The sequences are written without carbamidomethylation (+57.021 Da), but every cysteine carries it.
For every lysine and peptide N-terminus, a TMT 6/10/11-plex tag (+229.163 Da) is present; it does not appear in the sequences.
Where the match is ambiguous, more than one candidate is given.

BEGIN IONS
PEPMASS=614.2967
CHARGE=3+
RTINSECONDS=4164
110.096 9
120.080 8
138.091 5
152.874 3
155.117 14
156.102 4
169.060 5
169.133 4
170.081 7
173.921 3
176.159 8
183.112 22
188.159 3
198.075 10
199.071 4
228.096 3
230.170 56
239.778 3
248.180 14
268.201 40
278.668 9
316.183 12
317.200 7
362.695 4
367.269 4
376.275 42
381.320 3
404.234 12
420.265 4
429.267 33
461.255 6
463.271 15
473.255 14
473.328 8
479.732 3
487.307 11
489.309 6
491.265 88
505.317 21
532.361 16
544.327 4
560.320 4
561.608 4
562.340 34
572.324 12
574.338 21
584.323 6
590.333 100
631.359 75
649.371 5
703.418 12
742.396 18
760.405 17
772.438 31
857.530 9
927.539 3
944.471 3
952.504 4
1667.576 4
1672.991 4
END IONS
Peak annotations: b4 = 590.333; b3 = 491.265; y4-98 = 631.359; intact tag = 230.170; y1 = 376.275; a4 = 562.340; b6-98 = 772.438; y3-98 = 574.338; y2 = 505.317; y5-98 = 760.405; a3 = 463.271; b3-18 = 473.255; b4-18 = 572.324; y4-98^2+ = 316.183; b2 = 404.234; b5 = 703.418; y2-18 = 487.307; b1 = 317.200
Hits:
1) SSSVLS(ph)LEGS(ph)EK (almost certain)
Modified residues: phosphorylation on S6 and phosphorylation on S10
Chemical formula: C66[13C]8H129N15[15N]2O32P2
Theoretical neutral mass: 1839.8674 Da
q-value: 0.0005
From protein: Pleckstrin homology domain-containing family G member 3 (PLEKHG3, A1L390)
Residues: 638-649
Measured neutral mass: 1839.868 Da
Order not shown by the fragments: S6-S10

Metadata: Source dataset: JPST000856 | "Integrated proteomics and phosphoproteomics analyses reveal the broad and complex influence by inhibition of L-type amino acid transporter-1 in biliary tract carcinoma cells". This one is from Homo sapiens. Digested with trypsin. Analysis was carried out on Q Exactive.